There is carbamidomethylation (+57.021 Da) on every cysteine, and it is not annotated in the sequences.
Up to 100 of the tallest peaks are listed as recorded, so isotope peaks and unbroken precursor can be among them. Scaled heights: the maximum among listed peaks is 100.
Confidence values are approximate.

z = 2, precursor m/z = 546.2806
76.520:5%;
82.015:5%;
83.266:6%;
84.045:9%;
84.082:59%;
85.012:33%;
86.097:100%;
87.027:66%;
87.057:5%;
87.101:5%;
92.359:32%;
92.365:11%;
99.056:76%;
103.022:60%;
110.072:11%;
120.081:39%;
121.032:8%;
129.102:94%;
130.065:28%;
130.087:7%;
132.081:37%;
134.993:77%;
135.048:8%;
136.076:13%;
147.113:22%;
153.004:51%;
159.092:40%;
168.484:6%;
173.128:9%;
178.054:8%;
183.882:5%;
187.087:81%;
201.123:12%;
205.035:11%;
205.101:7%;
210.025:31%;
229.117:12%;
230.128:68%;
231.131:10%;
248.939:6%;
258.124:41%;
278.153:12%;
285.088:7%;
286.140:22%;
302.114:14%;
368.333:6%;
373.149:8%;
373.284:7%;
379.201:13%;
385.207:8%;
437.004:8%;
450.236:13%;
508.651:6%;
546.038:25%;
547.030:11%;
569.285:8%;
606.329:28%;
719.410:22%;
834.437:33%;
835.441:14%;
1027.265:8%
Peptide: AWDLGVATMK (prob. 99%)
Calculated monoisotopic mass: 1090.5481 Da | Precursor error: -1.3 ppm | Intensity explained: 42% | Order not fixed by the main ion series: A1-W2, G5-V6
Fragment matches: imm. L/I 86.097 | y1-H2O+ 129.102 | a2+ 230.128 | imm. K-NH3 84.082 | b2+ 258.124 | imm. W 159.092 | y8+ 834.437 | y6+ 606.329 | y7+ 719.410 | DLG internal 286.140 | y1+ 147.113 | y8+ M+1 835.441 | y4+ 450.236 | y3+ 379.201 | y2+ 278.153 | a2+ M+1 231.131 | b3+ 373.149 | DLGV internal 385.207 | y1-NH3+ 130.087 | imm. L/I M+1 87.101

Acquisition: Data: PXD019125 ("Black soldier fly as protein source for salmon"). Source species: Salmo salar. Sample details: material: skin mucus; time: 7 weeks of feeding. Digestion enzyme: trypsin. The spectra come from Q Exactive, and fragmentation was by HCD.